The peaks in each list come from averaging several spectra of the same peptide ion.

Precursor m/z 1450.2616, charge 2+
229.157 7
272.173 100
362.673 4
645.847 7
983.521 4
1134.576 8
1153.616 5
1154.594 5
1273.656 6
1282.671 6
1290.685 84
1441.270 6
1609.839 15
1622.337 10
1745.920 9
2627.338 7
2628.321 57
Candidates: {"VAASQGVELGAGIEIVDPEVVRESYVGR": "possible, 60%", "another sequence or form": "possible, 40%"}
Annotated peaks: 983.52 = b(11), 1153.62 = b(13), 1273.66 = y(11)-NH3, 1282.67 = b(14), 1290.69 = y(11), 1441.27 = p-H2O^2, 1609.84 = b(17)

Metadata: The origin of the sample is Escherichia coli. Frag. method: HCD.